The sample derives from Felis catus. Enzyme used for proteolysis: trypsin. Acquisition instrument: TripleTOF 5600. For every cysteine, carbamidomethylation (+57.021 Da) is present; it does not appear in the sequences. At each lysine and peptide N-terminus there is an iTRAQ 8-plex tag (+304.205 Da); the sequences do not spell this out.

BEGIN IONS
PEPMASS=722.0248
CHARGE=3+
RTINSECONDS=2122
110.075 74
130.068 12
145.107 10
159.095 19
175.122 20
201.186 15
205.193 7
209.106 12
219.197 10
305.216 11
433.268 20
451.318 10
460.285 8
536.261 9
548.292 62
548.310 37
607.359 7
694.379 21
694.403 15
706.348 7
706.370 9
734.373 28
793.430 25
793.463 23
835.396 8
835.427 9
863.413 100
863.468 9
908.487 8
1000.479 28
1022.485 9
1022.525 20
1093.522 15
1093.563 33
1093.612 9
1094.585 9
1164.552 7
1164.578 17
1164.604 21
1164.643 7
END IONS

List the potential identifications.
1. QDWEHAANDVSFATIR 0.99

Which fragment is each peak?
b4 863.413; b2 548.292; y10 1093.563; b5 1000.479; b3 734.373; y7 793.463; y6 694.379; y11 1164.604; y9 1022.525; y1 175.122; b1 433.268; a3 706.370; b6++ 536.261; a4 835.427; y8 908.487; y4 460.285; y5 607.359

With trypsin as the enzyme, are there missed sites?
No site was missed.

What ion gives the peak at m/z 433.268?
Ion: b1. m/z: 433.268. Corresponds to the first residue (Q), charge 1+.

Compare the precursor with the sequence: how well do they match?
Theoretical m/z 722.0290; mass error -5.8 ppm.

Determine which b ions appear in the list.
b1, b2, b3, b4, b5 and b6.